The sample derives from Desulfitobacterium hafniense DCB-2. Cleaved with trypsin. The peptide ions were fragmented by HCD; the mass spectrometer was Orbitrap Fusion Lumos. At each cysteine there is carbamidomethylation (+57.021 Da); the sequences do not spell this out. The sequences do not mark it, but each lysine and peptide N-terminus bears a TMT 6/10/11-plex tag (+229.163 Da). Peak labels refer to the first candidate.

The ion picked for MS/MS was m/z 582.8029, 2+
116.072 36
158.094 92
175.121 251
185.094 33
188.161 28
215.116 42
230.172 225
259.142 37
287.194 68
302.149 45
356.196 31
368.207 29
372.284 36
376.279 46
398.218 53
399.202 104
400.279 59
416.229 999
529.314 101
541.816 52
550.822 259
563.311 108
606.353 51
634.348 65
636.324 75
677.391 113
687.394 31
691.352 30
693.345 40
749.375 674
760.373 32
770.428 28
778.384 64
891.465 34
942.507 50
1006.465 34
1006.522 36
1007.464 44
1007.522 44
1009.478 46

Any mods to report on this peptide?
Yes, it has dioxidation on M3.

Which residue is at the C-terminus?
Arginine, R.

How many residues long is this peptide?
Peptide length = 9 residues.

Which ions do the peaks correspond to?
mz,ion
158.094,y1-NH3
175.121,y1
185.094,int PS
215.116,y2-NH3
230.172,whole tag
287.194,b1
302.149,y3-NH3
372.284,a2
398.218,y4-H2O
399.202,y4-NH3
400.279,b2
416.229,y4
563.311,b3
606.353,a4
634.348,b4
749.375,b5

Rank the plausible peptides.
GLM(diox)ADPSGR (prob. 0.90)

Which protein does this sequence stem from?
DNA-directed RNA polymerase subunit beta' (rpoC, Q250N9), residues 711 to 719.

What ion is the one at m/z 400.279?
At m/z 400.279 the ion is b2, which denotes the first 2 residues (GL), charge 1+.

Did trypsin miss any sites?
The peptide contains none.

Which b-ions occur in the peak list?
b1, b2, b3, b4 and b5.